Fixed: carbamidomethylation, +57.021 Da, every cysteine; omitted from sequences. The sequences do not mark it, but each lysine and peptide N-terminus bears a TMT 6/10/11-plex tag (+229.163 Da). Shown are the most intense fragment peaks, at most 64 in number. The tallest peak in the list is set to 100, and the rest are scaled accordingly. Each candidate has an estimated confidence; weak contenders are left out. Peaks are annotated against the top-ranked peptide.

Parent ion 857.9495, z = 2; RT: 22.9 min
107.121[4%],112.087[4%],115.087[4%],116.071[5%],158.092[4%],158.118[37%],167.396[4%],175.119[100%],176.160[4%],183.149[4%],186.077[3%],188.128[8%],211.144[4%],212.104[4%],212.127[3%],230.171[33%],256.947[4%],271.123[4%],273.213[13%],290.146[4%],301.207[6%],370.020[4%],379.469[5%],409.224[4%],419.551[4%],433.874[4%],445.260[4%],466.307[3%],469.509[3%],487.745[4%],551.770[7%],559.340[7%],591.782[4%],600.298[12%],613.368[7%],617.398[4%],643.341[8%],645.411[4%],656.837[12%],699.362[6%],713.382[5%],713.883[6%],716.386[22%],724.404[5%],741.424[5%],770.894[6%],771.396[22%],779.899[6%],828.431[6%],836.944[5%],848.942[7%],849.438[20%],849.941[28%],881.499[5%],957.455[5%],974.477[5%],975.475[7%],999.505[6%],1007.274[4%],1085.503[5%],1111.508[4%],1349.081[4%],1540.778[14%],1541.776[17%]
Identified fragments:
175.119  y1 +R
290.146  y2 +D
613.368  y5 +PLL
741.424  y6 +Q
999.505  y8 +EE
301.207  b1 +A
445.260  b3 +GS
716.386  b5 +RD
974.477  b7 +EE
487.745  b7²⁺
551.770  b8²⁺ +Q
600.298  b9²⁺ +P
656.837  b10²⁺ +L
713.382  b11²⁺ +L
1540.778  b12 +D
770.894  b12²⁺
158.092  y1-NH3
724.404  y6-NH3
699.362  b5-NH3
957.455  b7-NH3
1085.503  b8-NH3
591.782  b9-NH3²⁺
273.213  a1
848.942  prec-H2O²⁺
849.438  prec-NH3²⁺
183.149  internal PL-CO
211.144  internal PL
112.087  immonium R-NH3
230.171  whole tag
713.883  b11²⁺ M+1
849.941  prec-NH3²⁺ M+1
1541.776  b12 M+1
Assignment: AGSRDEEQPLLDR (confident, 99%)
Molecular formula: C68[13C]4H120N21[15N]O26 | Monoisotopic mass: 1713.8849 Da | Precursor error: -0.2 ppm | Bond coverage: 9 of 12 | Source protein: SUN domain-containing protein 1 (Sun1, Q9D666) | Protein positions: 598-610 | Stretches of unproven order: G2-S3, R4-D5

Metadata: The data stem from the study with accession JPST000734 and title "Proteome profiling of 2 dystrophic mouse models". The material is from Mus musculus. Sample details: strain: C57BL/6 background; material: tibialis anterior muscle; health: mixed: healthy and Duchenne muscular dystrophy models; time: 80 weeks of age; multiplexed genotypes: wild type, mdx, mdx52 (3 mice each); fraction: IEF fraction 35. Cleavage enzyme: trypsin. Acquisition details: instrument Q Exactive, fragmentation HCD.